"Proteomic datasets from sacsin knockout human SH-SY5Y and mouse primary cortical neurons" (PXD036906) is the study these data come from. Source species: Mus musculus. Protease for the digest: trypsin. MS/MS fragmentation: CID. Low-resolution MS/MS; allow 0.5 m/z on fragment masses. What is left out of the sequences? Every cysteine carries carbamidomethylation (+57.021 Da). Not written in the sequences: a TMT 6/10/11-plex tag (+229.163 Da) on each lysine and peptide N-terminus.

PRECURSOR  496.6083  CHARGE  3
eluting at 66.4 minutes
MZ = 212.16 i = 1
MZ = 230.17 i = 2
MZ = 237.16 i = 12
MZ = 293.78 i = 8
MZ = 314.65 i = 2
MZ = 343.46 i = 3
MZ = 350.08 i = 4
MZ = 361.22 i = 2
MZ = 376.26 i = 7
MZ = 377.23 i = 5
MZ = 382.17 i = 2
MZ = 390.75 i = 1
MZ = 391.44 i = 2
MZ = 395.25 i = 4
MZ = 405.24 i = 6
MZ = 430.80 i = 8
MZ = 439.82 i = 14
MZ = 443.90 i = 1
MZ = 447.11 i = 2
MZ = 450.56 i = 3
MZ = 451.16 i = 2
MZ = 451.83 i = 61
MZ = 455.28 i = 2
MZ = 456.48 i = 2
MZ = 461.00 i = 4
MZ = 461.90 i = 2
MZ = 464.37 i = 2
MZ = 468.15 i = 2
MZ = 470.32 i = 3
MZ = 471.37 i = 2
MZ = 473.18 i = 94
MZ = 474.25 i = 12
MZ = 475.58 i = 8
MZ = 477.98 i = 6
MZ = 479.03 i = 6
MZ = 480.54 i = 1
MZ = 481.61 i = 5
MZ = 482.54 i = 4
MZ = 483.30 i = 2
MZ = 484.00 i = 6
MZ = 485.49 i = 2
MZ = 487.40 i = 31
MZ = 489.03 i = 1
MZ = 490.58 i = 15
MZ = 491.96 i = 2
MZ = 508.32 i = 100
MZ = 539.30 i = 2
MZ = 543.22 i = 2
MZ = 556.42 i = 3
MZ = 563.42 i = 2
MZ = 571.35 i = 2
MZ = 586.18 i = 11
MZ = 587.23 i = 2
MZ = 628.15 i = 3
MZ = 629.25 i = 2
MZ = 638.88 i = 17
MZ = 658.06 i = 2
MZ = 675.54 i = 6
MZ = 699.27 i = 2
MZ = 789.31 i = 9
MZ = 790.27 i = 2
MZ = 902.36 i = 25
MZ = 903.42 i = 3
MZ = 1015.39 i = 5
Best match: ELEGMLLPSNR
Est. probability: 99%
Modified residues: only the fixed ones | Calculated mass: 1486.8017 Da | Error: +1.0 ppm | Explained intensity: 65% | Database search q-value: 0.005 | From protein: Protein OS-9 (Os9, Q8K2C7) | Protein's organism: Mus musculus | Residues the ladder does not order: E1-M5, P8-R11
Fragment assignments:
- y4²⁺, 237.16
- y5²⁺, 293.78
- y6²⁺, 350.08
- b5²⁺, 395.25
- b6²⁺, 451.83
- y4, 473.18
- y4+i, 474.25
- precursor-H2O³⁺, 490.58
- b7²⁺, 508.32
- y5, 586.18
- y5+i, 587.23
- y6, 699.27
- b5, 789.31
- b5+i, 790.27
- b6, 902.36
- b6+i, 903.42
- b7, 1015.39